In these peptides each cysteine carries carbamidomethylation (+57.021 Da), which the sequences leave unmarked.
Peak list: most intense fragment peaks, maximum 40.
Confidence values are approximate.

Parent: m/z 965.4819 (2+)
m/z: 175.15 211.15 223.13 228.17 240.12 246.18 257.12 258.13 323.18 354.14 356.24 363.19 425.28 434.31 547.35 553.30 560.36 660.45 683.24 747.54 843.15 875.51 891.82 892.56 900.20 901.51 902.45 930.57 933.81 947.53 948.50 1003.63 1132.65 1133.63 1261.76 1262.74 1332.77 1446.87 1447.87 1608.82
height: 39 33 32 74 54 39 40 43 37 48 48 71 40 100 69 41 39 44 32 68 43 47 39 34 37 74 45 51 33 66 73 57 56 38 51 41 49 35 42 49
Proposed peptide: VQQQNAEEQQSLLASEK
Confidence in the match: 0.99
Modifications: none | Molecular formula: C79H132N24O32 | Precursor mass error: +2.7 ppm | Explained intensity: 45% | Bond coverage: 13 of 16 | From protein: Dynein heavy chain, putative (Tb08.28L1.260, Q57YY8) | Residues: 3276-3292 | Organism: Trypanosoma brucei | Measured neutral mass: 1928.949 Da | Order taken from the database: V1-Q2, S15-K17
Matched peaks:
mz,ion
211.15,b_2-17
228.17,b_2
356.24,b_3
363.19,y_3
434.31,y_4
547.35,y_5
660.45,y_6
747.54,y_7
875.51,y_8
1003.63,y_9
1132.65,y_10
1133.63,y_10 M+1
1261.76,y_11
1262.74,y_11 M+1
1332.77,y_12
1446.87,y_13

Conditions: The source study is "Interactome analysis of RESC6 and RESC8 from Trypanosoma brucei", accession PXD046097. Taxon: Trypanosoma brucei. Conditions of this sample: strain: procyclic form 29-13; material: mitochondrial extract; extract: streptavidin pulldown of biotinylated proteins; genotype: parental (no TurboID). Proteolysis was carried out with trypsin. Acquisition details: instrument Orbitrap Fusion Lumos, fragmentation HCD. Low-resolution MS/MS; allow 0.5 m/z on fragment masses.